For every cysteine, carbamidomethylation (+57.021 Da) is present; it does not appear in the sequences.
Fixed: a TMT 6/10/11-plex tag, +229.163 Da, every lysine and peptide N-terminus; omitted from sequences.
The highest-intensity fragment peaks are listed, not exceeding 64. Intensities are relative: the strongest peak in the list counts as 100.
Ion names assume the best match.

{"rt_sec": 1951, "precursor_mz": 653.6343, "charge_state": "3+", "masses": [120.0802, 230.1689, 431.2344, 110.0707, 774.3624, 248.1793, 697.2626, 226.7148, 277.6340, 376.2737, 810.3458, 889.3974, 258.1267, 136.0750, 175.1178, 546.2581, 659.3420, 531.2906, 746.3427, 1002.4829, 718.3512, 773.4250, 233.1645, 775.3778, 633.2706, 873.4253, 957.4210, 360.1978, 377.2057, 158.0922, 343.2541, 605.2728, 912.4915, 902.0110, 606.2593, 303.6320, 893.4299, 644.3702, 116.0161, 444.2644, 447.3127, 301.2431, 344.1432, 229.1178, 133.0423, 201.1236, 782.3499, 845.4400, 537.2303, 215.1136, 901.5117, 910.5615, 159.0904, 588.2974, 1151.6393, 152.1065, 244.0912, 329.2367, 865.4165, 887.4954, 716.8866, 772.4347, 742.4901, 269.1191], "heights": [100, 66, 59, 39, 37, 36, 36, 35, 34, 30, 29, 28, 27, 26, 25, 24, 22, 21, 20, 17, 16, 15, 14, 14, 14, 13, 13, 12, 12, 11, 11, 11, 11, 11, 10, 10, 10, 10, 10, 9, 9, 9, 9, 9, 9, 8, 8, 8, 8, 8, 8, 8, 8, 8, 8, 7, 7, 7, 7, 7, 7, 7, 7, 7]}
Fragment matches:
y1 +R: 175.1178
y4 +GAG: 360.1978
y5 +A: 431.2344
y6 +D: 546.2581
y7 +L: 659.3420
y8 +D: 774.3624
y9 +N[+0.9840]: 889.3974
y10 +I: 1002.4829
b1 +M[+15.9949]: 377.2057
b2 +C: 537.2303
b3 +C: 697.2626
b4 +L: 810.3458
b5 +F: 957.4210
y1-17: 158.0922
y2-17: 215.1136
b3-64: 633.2706
b4-64: 746.3427
a4: 782.3499
internal DAG: 244.0912
internal IN[+0.9840]D: 344.1432
immonium F: 120.0802
immonium C(cam): 133.0423
tag ion: 230.1689
y8 13C: 775.3778
First choice: M[+15.9949]CCLFIN[+0.9840]DLDAGAGR [99%]
PTMs: oxidation on M1 and deamidation on N7 | Molecular formula: C78[13C]4H132N21[15N]O27S3 | Monoisotopic mass: 1957.8899 Da | Mass error: -4.5 ppm | Intensity explained: 52% | Observed mass: 1957.881 Da | Order not fixed by the main ion series: G12-G14

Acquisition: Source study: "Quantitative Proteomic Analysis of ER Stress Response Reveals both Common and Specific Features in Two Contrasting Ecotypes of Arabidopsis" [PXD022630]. Origin (species): Arabidopsis thaliana. The sample: material: whole seedlings. The proteins had been digested by trypsin. Instrument: Q Exactive, HCD.